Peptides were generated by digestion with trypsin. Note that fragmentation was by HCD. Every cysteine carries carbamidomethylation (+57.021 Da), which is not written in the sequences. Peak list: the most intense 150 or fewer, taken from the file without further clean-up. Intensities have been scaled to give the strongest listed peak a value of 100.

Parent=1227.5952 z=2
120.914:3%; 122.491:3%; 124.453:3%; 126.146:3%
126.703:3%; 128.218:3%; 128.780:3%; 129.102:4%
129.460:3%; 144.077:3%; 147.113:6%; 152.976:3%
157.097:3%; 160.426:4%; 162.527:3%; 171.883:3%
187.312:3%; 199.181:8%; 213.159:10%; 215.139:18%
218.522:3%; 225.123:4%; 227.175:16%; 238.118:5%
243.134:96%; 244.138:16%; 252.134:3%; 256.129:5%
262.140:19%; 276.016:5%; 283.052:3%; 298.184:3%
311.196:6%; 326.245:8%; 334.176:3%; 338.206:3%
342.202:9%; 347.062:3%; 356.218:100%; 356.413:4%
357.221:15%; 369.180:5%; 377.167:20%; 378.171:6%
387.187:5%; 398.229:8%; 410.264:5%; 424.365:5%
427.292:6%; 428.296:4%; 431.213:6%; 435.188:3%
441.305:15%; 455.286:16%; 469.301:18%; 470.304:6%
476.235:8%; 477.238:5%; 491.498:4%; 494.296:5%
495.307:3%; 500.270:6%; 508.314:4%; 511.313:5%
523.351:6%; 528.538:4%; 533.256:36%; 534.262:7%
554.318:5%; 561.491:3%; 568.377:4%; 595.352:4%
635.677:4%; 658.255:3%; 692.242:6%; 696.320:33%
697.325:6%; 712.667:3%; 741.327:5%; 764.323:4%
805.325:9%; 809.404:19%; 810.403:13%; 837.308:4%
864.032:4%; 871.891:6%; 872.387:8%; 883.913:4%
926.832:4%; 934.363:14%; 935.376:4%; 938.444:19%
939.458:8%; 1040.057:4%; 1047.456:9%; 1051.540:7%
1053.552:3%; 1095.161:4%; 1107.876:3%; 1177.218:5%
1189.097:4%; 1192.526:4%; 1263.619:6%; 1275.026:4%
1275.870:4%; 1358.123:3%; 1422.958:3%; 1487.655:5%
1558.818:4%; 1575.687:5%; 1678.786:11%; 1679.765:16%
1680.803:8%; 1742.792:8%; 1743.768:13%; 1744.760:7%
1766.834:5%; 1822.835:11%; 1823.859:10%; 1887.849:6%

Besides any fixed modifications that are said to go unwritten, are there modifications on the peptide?
Yes, it carries oxidation on M12.

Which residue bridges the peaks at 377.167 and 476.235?
Difference 99.068, in line with valine (V) (residue mass 99.068).

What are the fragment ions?
y1 +K (147.113), y2 +D (262.140), y3 +D (377.167), y4 +V (476.235), y5 +G (533.256), y6 +Y (696.320), y7 +L (809.404), y8 +E (938.444), y9 +L (1051.540), y12 +CM(ox)E (1487.655), y15++ +PAS (871.891), b2 +LE (243.134), b3 +L (356.218), b4 +L (469.301), b5 +V (568.377), y1-H2O (129.102), b2-H2O (225.123), b3-H2O (338.206), a2 (215.139), a4 (441.305), VG internal (157.097), LL-CO internal (199.181), LV internal (213.159), LL internal (227.175), SPA-H2O internal (238.118), SPA internal (256.129), LLV internal (326.245), LYG internal (334.176), YGVD internal (435.188), ELLV internal (455.286), PASCM(ox)E internal (692.242), b2 isotope (244.138), b3 isotope (357.221), y3 isotope (378.171), b4 isotope (470.304), y4 isotope (477.238), y5 isotope (534.262), y6 isotope (697.325), y7 isotope (810.403), y15++ isotope (872.387)

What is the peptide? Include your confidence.
1. LELLVGSPASCM(ox)ELELYGVDDK, probability 0.99